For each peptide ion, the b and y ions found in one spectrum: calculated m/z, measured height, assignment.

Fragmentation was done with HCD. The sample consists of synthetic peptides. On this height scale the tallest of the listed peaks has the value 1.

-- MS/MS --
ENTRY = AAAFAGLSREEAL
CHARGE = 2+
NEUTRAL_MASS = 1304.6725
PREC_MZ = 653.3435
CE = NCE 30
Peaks
- 132.102 0.09 [y(1)]
- 143.081 0.31 [b(2)]
- 203.139 0.13 [y(2)]
- 214.119 0.62 [b(3)]
- 361.187 0.29 [b(4)]
- 432.224 0.10 [b(5)]
- 473.254 0.02 [y(9)²⁺]
- 489.246 0.05 [b(6)]
- 546.788 0.04 [y(10)²⁺]
- 552.278 0.04 [b(11)²⁺]
- 602.330 0.03 [b(7)]
- 617.325 0.13 [y(5)]
- 704.357 0.36 [y(6)]
- 817.441 0.15 [y(7)]
- 845.463 0.03 [b(9)]
- 874.463 1.00 [y(8)]
- 945.500 0.79 [y(9)]
- 974.505 0.03 [b(10)]
- 1092.568 0.23 [y(10)]
- 1103.548 0.11 [b(11)]
- 1163.605 0.11 [y(11)]
- 1174.585 0.05 [b(12)]

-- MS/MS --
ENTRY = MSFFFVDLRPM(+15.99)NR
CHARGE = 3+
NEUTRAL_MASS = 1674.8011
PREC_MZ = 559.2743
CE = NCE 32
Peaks
- 175.119 0.08 [y(1)]
- 219.080 0.28 [b(2)]
- 345.179 0.02 [y(5)²⁺]
- 366.148 0.10 [b(3)]
- 401.721 1.00 [y(6)²⁺]
- 459.235 0.10 [y(7)²⁺]
- 508.769 0.25 [y(8)²⁺]
- 513.217 0.01 [b(4)]
- 533.250 0.08 [y(4)]
- 582.303 0.97 [y(9)²⁺]
- 655.837 0.97 [y(10)²⁺]
- 689.351 0.02 [y(5)]
- 729.372 0.88 [y(11)²⁺]
- 772.888 0.98 [y(12)²⁺]
- 802.435 0.01 [y(6)]

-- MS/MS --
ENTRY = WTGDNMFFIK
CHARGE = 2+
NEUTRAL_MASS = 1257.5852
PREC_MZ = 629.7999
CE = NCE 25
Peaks
- 147.113 0.25 [y(1)]
- 260.197 0.16 [y(2)]
- 288.134 0.40 [b(2)]
- 407.265 0.21 [y(3)]
- 460.183 0.02 [b(4)]
- 536.760 0.03 [y(9)²⁺]
- 554.334 0.19 [y(4)]
- 685.374 0.07 [y(5)]
- 799.417 0.11 [y(6)]
- 852.334 0.01 [b(7)]
- 914.444 0.08 [y(7)]
- 971.466 1.00 [y(8)]
- 1072.513 0.45 [y(9)]
- 1112.487 0.03 [b(9)]

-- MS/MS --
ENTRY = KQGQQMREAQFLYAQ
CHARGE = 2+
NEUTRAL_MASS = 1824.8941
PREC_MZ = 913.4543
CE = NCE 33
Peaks
- 147.076 1.00 [y(1)]
- 218.114 0.53 [y(2)]
- 257.161 0.12 [b(2)]
- 314.182 0.02 [b(3)]
- 381.177 0.09 [y(3)]
- 429.224 0.02 [b(7)²⁺]
- 442.241 0.02 [b(4)]
- 493.745 0.06 [b(8)²⁺]
- 494.261 0.03 [y(4)]
- 529.264 0.24 [b(9)²⁺]
- 563.288 0.03 [y(9)²⁺]
- 570.299 0.04 [b(5)]
- 593.293 0.67 [b(10)²⁺]
- 641.329 0.03 [y(5)]
- 666.828 0.46 [b(11)²⁺]
- 723.370 0.17 [b(12)²⁺]
- 804.901 0.04 [b(13)²⁺]
- 840.425 0.05 [y(7)]
- 857.441 0.05 [b(7)]

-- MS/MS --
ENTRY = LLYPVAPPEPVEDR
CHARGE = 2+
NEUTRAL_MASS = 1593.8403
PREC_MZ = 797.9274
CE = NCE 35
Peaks
- 175.119 0.12 [y(1)]
- 227.175 0.25 [b(2)]
- 290.146 0.07 [y(2)]
- 421.206 0.07 [y(7)²⁺]
- 469.733 0.56 [y(8)²⁺]
- 505.251 0.02 [y(9)²⁺]
- 603.312 0.03 [y(11)²⁺]
- 615.310 0.27 [y(5)]
- 744.352 0.04 [y(6)]
- 841.405 0.26 [y(7)]
- 938.458 1.00 [y(8)]
- 1009.495 0.31 [y(9)]
- 1108.563 0.08 [y(10)]
- 1205.616 0.42 [y(11)]
- 1368.679 0.02 [y(12)]

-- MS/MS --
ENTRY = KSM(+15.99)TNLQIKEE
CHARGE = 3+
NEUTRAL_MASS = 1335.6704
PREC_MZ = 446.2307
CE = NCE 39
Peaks
- 148.060 0.43 [y(1)]
- 182.088 0.03 [b(3)²⁺]
- 216.134 0.09 [b(2)]
- 277.103 0.09 [y(2)]
- 346.176 0.06 [b(6)²⁺]
- 363.170 0.17 [b(3)]
- 405.198 1.00 [y(3)]
- 464.217 0.09 [b(4)]
- 518.282 0.37 [y(4)]
- 578.260 0.46 [b(5)]
- 646.341 0.09 [y(5)]
- 691.344 0.14 [b(6)]

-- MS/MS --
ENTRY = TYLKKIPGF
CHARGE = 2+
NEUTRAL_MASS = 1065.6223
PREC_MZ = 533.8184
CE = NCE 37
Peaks
- 166.086 0.16 [y(1)]
- 223.108 0.08 [y(2)]
- 265.118 0.54 [b(2)]
- 320.160 1.00 [y(3)]
- 345.221 0.03 [y(6)²⁺]
- 378.202 0.08 [b(3)]
- 401.763 0.12 [y(7)²⁺]
- 433.245 0.14 [y(4)]
- 451.279 0.02 [b(8)²⁺]
- 483.295 0.12 [y(8)²⁺]
- 506.297 0.02 [b(4)]
- 561.340 0.11 [y(5)]
- 634.392 0.11 [b(5)]
- 689.434 0.26 [y(6)]
- 747.476 0.23 [b(6)]
- 802.519 0.15 [y(7)]

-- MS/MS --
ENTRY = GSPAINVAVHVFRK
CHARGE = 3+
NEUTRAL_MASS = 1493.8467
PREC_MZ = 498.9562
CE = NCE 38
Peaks
- 145.061 0.26 [b(2)]
- 147.113 0.35 [y(1)]
- 242.114 0.03 [b(3)]
- 303.214 0.07 [y(2)]
- 313.151 0.10 [b(4)]
- 343.708 0.53 [y(5)²⁺]
- 393.243 0.13 [y(6)²⁺]
- 426.235 0.06 [b(5)]
- 428.761 0.26 [y(7)²⁺]
- 450.282 0.45 [y(3)]
- 478.295 0.22 [y(8)²⁺]
- 523.293 0.03 [b(11)²⁺]
- 535.317 0.58 [y(9)²⁺]
- 549.351 0.64 [y(4)]
- 591.859 0.52 [y(10)²⁺]
- 627.378 0.57 [y(11)²⁺]
- 675.904 0.09 [y(12)²⁺]
- 686.410 1.00 [y(5)]
- 785.478 0.57 [y(6)]
- 856.515 0.83 [y(7)]
- 955.584 0.24 [y(8)]
- 1069.626 0.38 [y(9)]
- 1182.711 0.04 [y(10)]

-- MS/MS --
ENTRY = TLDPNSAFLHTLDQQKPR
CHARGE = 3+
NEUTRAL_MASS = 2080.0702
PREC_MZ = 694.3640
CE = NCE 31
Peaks
- 175.119 0.20 [y(1)]
- 215.139 0.28 [b(2)]
- 272.172 0.12 [y(2)]
- 330.166 0.19 [b(3)]
- 400.267 0.03 [y(3)]
- 548.775 0.07 [b(10)²⁺]
- 561.804 0.11 [y(9)²⁺]
- 618.346 0.04 [y(10)²⁺]
- 656.384 0.14 [y(5)]
- 691.881 0.05 [y(11)²⁺]
- 727.399 0.11 [y(12)²⁺]
- 770.915 0.14 [y(13)²⁺]
- 771.411 0.20 [y(6)]
- 827.937 0.18 [y(14)²⁺]
- 876.463 1.00 [y(15)²⁺]
- 884.495 0.15 [y(7)]
- 905.460 0.05 [b(16)²⁺]
- 933.977 0.50 [y(16)²⁺]
- 985.543 0.22 [y(8)]
- 1096.542 0.07 [b(10)]
- 1122.601 0.23 [y(9)]
- 1235.686 0.09 [y(10)]

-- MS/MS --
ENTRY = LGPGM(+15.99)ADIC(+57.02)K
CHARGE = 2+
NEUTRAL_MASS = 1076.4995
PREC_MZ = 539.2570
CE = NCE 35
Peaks
- 147.113 0.14 [y(1)]
- 171.113 0.07 [b(2)]
- 307.143 0.30 [y(2)]
- 325.187 0.01 [b(4)]
- 377.167 0.02 [y(6)²⁺]
- 420.228 0.18 [y(3)]
- 454.204 1.00 [y(8)²⁺]
- 482.715 0.30 [y(9)²⁺]
- 535.254 0.10 [y(4)]
- 606.292 0.25 [y(5)]
- 658.286 0.05 [b(7)]
- 753.327 0.12 [y(6)]
- 810.348 0.40 [y(7)]
- 907.401 0.08 [y(8)]
- 964.423 0.12 [y(9)]

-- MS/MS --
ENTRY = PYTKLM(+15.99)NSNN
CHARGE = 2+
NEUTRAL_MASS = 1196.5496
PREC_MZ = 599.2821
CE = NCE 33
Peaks
- 133.061 0.84 [y(1)]
- 247.104 0.49 [y(2)]
- 261.123 1.00 [b(2)]
- 334.136 0.14 [y(3)]
- 362.171 0.38 [b(3)]
- 375.696 0.06 [b(6)²⁺]
- 432.718 0.06 [b(7)²⁺]
- 448.179 0.13 [y(4)]
- 476.234 0.17 [b(8)²⁺]
- 490.266 0.34 [b(4)]
- 533.255 0.28 [b(9)²⁺]
- 550.756 0.09 [y(9)²⁺]
- 595.214 0.11 [y(5)]
- 603.350 0.26 [b(5)]
- 708.298 0.07 [y(6)]
- 750.385 0.25 [b(6)]
- 836.393 0.18 [y(7)]
- 864.428 0.15 [b(7)]
- 937.441 0.62 [y(8)]
- 951.460 0.17 [b(8)]
- 1065.503 0.14 [b(9)]
- 1100.504 0.30 [y(9)]

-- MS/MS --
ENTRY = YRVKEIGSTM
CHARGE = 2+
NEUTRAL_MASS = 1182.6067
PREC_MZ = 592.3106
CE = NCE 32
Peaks
- 150.058 0.67 [y(1)]
- 251.106 1.00 [y(2)]
- 320.172 0.22 [b(2)]
- 338.138 0.07 [y(3)]
- 338.692 0.04 [b(5)²⁺]
- 395.235 0.15 [b(6)²⁺]
- 419.240 0.15 [b(3)]
- 423.745 0.11 [b(7)²⁺]
- 467.261 0.26 [b(8)²⁺]
- 508.244 0.11 [y(5)]
- 517.785 0.19 [b(9)²⁺]
- 547.335 0.37 [b(4)]
- 676.378 0.81 [b(5)]
- 765.381 0.07 [y(7)]
- 789.462 0.63 [b(6)]
- 846.483 0.78 [b(7)]
- 864.450 0.11 [y(8)]
- 933.515 0.48 [b(8)]
- 1034.563 0.11 [b(9)]